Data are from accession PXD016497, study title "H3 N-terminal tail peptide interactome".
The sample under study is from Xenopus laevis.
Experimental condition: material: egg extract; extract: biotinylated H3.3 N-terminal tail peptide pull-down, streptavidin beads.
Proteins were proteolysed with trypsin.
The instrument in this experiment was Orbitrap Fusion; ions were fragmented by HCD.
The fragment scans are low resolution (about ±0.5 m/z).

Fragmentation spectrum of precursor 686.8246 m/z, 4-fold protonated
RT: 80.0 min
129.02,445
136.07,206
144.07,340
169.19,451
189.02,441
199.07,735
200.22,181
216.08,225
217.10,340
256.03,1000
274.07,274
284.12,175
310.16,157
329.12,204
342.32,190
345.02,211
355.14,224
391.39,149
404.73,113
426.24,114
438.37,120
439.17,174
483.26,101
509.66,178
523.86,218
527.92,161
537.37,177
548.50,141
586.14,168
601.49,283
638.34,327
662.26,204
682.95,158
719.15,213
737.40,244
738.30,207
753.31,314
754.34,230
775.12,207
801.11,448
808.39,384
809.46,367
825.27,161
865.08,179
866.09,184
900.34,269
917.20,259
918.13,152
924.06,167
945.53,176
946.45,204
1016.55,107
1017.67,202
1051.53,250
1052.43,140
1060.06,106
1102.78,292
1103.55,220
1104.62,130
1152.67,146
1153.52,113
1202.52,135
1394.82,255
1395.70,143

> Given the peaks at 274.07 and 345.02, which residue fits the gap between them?
Gap: 70.95 | Match: alanine (A) | Residue mass: 71.04

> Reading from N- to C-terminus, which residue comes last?
K, lysine.

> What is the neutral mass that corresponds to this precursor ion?
2743.269 Da; that is (m/z − 1.00728) times 4.

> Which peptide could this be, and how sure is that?
DTGAPVSMMHVYQEFNEAVAEKYK
Estimated confidence: secure, 99%

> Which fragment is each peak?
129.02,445 [y1-H2O+]
136.07,206 [imm. Y]
144.07,340 [unknown]
169.19,451 [unknown]
189.02,441 [a2+]
199.07,735 [b2-H2O+]
200.22,181 [unknown]
216.08,225 [unknown]
217.10,340 [b2+]
256.03,1000 [b3-H2O+]
274.07,274 [b3+]
284.12,175 [y4++]
310.16,157 [y2+]
329.12,204 [unknown]
342.32,190 [unknown]
345.02,211 [b4+]
355.14,224 [unknown]
391.39,149 [unknown]
404.73,113 [y7++]
426.24,114 [unknown]
438.37,120 [y3+]
439.17,174 [unknown]
483.26,101 [unknown]
509.66,178 [unknown]
523.86,218 [unknown]
527.92,161 [unknown]
537.37,177 [unknown]
548.50,141 [unknown]
586.14,168 [unknown]
601.49,283 [unknown]
638.34,327 [y5+]
662.26,204 [unknown]
682.95,158 [unknown]
719.15,213 [unknown]
737.40,244 [y6+]
738.30,207 [unknown]
753.31,314 [unknown]
754.34,230 [unknown]
775.12,207 [unknown]
801.11,448 [y20+++ or y13-H2O++]
808.39,384 [y7+]
809.46,367 [unknown]
825.27,161 [unknown]
865.08,179 [unknown]
866.09,184 [unknown]
900.34,269 [unknown]
917.20,259 [unknown]
918.13,152 [unknown]
924.06,167 [unknown]
945.53,176 [unknown]
946.45,204 [unknown]
1016.55,107 [unknown]
1017.67,202 [unknown]
1051.53,250 [y9+]
1052.43,140 [y9+ iso1]
1060.06,106 [unknown]
1102.78,292 [y18++]
1103.55,220 [unknown]
1104.62,130 [unknown]
1152.67,146 [unknown]
1153.52,113 [unknown]
1202.52,135 [unknown]
1394.82,255 [unknown]
1395.70,143 [unknown]

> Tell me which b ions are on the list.
b2, b3 and b4.

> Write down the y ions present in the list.
y2, y3, y4, y5, y6, y7, y9 and y18.